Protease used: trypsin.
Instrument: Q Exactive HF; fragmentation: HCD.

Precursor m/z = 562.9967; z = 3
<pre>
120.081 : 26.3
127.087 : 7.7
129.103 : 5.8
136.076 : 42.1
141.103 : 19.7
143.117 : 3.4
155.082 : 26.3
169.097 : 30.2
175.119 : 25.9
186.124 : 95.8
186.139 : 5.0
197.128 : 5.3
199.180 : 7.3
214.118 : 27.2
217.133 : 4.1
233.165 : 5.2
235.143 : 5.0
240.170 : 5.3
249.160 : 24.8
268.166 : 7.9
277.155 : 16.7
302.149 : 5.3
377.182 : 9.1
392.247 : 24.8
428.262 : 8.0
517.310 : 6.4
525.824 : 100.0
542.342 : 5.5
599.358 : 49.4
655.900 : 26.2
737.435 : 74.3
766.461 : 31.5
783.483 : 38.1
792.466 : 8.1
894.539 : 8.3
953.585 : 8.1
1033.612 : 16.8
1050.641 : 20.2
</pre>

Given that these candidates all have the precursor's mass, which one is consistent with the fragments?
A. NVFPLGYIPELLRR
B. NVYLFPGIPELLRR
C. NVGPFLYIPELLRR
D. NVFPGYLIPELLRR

B

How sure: 0.99
Marked peaks: F immonium = 120.081; int(PG-28) = 127.087; Y immonium = 136.076; int(PG) = 155.082; y1 = 175.119; a2 = 186.124; b2 = 214.118; int(YL-28) = 249.160; int(PGI) = 268.166; int(YL) = 277.155; int(FPG) = 302.149; b3 = 377.182; y6^2+ = 392.247; y9-17^2+ = 517.310; y9^2+ = 525.824; y10^2+ = 599.358; y11^2+ = 655.900; y12^2+ = 737.435; y6-17 = 766.461; y6 = 783.483; y8 = 953.585; y9-17 = 1033.612; y9 = 1050.641